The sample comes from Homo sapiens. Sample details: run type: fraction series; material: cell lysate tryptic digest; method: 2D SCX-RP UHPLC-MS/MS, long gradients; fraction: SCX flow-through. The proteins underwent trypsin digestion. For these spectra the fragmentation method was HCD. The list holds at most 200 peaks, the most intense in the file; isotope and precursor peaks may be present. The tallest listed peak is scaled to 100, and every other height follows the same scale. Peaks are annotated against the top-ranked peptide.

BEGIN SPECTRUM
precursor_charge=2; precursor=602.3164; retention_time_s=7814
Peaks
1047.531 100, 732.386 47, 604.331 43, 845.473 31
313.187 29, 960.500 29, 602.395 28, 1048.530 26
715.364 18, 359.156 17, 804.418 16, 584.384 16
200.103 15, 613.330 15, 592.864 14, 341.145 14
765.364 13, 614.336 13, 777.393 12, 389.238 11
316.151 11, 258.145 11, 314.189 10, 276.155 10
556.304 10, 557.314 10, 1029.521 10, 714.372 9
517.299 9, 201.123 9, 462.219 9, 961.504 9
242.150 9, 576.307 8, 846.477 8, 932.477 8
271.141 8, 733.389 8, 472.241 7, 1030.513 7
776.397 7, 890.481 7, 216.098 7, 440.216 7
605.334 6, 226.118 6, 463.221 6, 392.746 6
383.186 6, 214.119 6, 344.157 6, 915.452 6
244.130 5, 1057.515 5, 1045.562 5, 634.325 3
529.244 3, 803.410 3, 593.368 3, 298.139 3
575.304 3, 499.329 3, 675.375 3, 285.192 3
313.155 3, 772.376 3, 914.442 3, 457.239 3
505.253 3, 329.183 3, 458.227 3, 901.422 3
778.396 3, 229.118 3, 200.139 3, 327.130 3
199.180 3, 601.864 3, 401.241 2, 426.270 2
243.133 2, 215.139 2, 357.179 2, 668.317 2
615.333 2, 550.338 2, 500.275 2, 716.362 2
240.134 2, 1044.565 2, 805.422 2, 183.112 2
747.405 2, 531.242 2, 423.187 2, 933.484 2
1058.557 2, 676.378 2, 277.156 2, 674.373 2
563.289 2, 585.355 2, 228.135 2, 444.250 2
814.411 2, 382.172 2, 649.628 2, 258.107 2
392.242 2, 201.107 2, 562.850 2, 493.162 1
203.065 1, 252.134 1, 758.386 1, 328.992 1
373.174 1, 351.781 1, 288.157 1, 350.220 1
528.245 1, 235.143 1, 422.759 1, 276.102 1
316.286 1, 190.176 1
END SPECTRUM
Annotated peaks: 201.123 int. DI-CO, 203.065 int. SD, 215.139 int. LE-CO, 216.098 int. QS, 226.118 b2-H2O+, 229.118 int. DI, 242.150 int. IQ, 243.133 int. LE, 244.130 b2+, 258.145 y2-H2O+, 276.155 y2+, 277.156 y2+ isotope, 298.139 int. SDI-H2O, 316.151 int. SDI, 329.183 int. IQS, 341.145 b3-H2O+, 344.157 int. QSQ, 357.179 int. DIQ, 359.156 b3+, 389.238 y3+, 457.239 int. IQSQ, 458.227 int. SQLE, 472.241 b4+, 500.275 y4-NH3+, 517.299 y4+, 604.331 y5+, 605.334 y5+ isotope, 714.372 y6-H2O+, 715.364 y6-NH3+, 716.362 y6-NH3+ isotope, 732.386 y6+, 733.389 y6+ isotope, 845.473 y7+, 846.477 y7+ isotope, 960.500 y8+, 961.504 y8+ isotope, 1029.521 y9-H2O+, 1047.531 y9+, 1048.530 y9+ isotope, 1057.515 b9+
Best match: (+43.01)-ISDIQSQLEK
Estimated probability: 99%
Lower-ranked matches: none in contention
Modified residues: carbamylation on the N-terminus; Calculated mass: 1202.6143 Da; Precursor error: +3.3 ppm; Taxon: Homo sapiens; Precursor neutral mass: 1202.618 Da; Order not shown by the fragments: none